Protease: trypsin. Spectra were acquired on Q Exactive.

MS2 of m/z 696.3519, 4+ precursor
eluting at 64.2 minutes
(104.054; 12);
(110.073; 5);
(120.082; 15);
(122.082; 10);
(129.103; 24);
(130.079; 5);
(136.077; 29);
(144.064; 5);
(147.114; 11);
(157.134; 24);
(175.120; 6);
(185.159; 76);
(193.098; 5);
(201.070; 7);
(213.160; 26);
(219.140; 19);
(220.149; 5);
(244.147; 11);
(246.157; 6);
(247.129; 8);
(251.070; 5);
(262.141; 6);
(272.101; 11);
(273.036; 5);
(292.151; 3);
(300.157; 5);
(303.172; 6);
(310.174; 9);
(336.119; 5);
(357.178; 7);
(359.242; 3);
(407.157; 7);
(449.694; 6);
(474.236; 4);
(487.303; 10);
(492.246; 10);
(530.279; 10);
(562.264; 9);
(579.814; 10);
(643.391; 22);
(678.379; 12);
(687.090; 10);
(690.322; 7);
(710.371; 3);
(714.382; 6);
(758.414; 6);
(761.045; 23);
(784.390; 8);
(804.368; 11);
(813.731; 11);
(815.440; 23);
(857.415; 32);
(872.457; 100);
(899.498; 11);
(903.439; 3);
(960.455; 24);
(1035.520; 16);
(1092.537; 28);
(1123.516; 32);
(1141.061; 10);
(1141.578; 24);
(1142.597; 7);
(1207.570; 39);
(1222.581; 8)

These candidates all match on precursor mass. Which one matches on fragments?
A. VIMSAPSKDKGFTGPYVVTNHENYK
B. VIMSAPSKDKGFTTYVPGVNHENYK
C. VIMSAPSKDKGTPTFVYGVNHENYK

Choice C (VIMSAPSKDKGTPTFVYGVNHENYK).

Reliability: confident, 99%
Matched peaks: 104.054 (imm. M); 110.073 (imm. H); 120.082 (imm. F); 129.103 (y1-H2O); 136.077 (imm. Y); 147.114 (y1); 213.160 (b2); 300.157 (int(TPT)); 310.174 (y2); 357.178 (int(GTPT)); 407.157 (int(ENY)); 562.264 (y9 2+); 690.322 (y5); 761.045 (y20 3+); 784.390 (y13 2+); 804.368 (y6); 813.731 (y22 3+); 857.415 (y23 3+); 903.439 (y7); 960.455 (y8); 1092.537 (y19 2+); 1123.516 (y9); 1141.061 (y20 2+); 1222.581 (y10)